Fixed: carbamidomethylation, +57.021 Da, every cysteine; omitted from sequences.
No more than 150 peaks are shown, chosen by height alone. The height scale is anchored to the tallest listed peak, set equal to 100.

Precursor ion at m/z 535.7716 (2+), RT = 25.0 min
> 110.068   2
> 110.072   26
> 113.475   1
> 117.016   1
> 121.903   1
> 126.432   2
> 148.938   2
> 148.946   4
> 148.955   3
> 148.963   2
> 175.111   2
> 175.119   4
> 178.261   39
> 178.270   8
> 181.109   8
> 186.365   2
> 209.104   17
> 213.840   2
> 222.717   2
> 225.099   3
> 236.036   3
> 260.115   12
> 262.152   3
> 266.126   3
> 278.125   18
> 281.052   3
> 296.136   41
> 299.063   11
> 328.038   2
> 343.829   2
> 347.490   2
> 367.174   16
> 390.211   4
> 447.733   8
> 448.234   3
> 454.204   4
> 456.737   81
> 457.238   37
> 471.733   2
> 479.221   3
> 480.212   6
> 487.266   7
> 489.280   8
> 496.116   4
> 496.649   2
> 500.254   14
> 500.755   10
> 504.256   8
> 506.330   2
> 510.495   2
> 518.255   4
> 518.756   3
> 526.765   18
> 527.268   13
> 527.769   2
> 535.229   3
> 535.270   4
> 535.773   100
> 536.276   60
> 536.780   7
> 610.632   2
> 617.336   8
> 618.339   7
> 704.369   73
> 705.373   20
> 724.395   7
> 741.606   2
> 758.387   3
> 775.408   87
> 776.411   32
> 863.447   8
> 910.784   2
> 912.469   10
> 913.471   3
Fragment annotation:
ion	m/z
imm(H)	110.072
y1	175.119
HA-CO internal	181.109
HA internal	209.104
SH internal	225.099
y2	262.152
b3-H2O	278.125
b3	296.136
b4	367.174
y3	390.211
y8-H2O++	447.733
y8-H2O++ 13C	448.234
b5	454.204
y8++	456.737
y8++ 13C	457.238
y4	489.280
y9++	500.254
y9++ 13C	500.755
precursor-H2O++	526.765
precursor-H2O++ 13C	527.268
precursor-H2O++ 13C2	527.769
precursor++	535.773
precursor++ 13C	536.276
precursor++ 13C2	536.780
y5	617.336
y6	704.369
y6 13C	705.373
y7-NH3	758.387
y7	775.408
y7 13C	776.411
y8	912.469
y8 13C	913.471
Interpretation: ASHASQVQSR [99%]
Modifications: none; Calculated monoisotopic mass: 1069.5265 Da; Cleavages seen: 9 of 9; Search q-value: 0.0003; Protein's organism: Rhizobium etli; Measured neutral mass: 1069.529 Da

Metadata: The sample was taken from Rhizobium etli CFN 42. Proteolysis was carried out with trypsin. Instrument used: LTQ. Fragmentation used: HCD.